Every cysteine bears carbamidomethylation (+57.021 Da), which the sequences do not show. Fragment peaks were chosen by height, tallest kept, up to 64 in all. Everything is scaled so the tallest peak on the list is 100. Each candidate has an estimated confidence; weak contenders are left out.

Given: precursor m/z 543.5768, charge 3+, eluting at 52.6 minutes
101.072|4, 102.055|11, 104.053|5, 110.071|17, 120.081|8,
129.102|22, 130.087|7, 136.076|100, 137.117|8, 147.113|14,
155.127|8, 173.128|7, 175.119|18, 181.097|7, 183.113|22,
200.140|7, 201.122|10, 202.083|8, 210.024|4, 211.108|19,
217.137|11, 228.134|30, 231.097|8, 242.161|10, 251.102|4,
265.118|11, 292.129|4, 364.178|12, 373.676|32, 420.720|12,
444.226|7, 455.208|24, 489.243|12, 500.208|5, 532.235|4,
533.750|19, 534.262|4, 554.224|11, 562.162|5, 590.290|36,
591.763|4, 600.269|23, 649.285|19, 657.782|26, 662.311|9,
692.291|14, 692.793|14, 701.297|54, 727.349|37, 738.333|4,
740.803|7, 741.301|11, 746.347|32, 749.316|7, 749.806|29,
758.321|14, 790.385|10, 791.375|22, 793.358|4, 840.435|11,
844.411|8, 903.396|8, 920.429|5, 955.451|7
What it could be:
1) LNSN[Deamidated]DEDIHTANER: 99%
PTMs: deamidation on N4
Molecular formula: C64H101N21O29
Error: +0.7 ppm
Bonds covered: 9 of 13
Species: Homo sapiens
Observed mass: 1627.709 Da
Matched peaks: imm E at 102.055; imm H at 110.071; y(1) at 175.119; a(2) at 200.140; NS internal at 202.083; b(2)-NH3 at 211.108; b(2) at 228.134; y(6)++ at 364.178; y(7)++ at 420.720; y(4) at 489.243; y(9)-H2O++ at 533.750; y(5) at 590.290; y(10)++ at 600.269; y(11)++ at 657.782; y(12)-H2O++ at 692.291; y(12)-H2O++ M+1 at 692.793; y(12)++ at 701.297; y(6) at 727.349; y(13)-H2O++ at 749.316; y(13)-NH3++ at 749.806; y(13)++ at 758.321; y(7) at 840.435

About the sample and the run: The biological material was derived from Homo sapiens. Proteome characterization of gland-confined prostate tumors and adjacent non-malignant prostate tissue from formalin-fixed paraffin-embedded radical prostatectomy specimens. Each tissue extract was quantified against a super-SILAC spike-in standard and fractionated by strong anion exchange into six fractions. This part of the dataset holds six tissue samples. Digestion of the proteins employed trypsin. Spectra were acquired by HCD fragmentation.